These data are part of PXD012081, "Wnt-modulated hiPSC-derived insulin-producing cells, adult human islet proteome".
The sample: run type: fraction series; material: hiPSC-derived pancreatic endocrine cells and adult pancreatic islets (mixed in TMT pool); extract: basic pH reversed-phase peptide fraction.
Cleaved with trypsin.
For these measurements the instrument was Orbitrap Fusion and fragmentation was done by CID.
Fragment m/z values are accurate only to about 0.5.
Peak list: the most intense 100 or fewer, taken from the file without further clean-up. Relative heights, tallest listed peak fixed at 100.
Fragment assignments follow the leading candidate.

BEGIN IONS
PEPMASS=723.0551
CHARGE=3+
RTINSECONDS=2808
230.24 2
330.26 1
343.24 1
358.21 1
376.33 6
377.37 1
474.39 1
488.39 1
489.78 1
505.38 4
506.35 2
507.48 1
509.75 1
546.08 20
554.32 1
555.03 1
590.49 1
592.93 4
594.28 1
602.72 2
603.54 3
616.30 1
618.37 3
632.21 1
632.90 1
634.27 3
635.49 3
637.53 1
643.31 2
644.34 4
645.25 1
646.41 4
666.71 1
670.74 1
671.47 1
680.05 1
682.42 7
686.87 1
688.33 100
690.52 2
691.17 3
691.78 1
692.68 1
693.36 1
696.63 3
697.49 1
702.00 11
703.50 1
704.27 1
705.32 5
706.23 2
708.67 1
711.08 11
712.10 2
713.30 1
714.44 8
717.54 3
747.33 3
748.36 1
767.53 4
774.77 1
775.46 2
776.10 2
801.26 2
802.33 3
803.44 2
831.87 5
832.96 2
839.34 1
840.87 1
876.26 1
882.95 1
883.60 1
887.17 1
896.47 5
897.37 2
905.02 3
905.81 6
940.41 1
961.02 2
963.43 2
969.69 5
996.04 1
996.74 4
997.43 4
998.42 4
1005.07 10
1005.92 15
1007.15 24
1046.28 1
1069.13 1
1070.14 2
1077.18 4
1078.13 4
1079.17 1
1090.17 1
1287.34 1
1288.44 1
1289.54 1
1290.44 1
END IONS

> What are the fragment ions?
b5^2 at 546.08; b8^2 at 711.08; b8-18^2 at 702.00; y11^2 at 905.81; y1 at 376.33; b9^2 at 767.53; y2 at 505.38; b7^2 at 646.41; y4 at 747.33; b3 at 618.37; y3 at 634.27; y9^2 at 775.46; y1 iso1 at 377.37; y4 iso1 at 748.36

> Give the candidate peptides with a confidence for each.
[TMT6plex]-QMEK[TMT6plex]DNSELEEK[TMT6plex], probability 0.99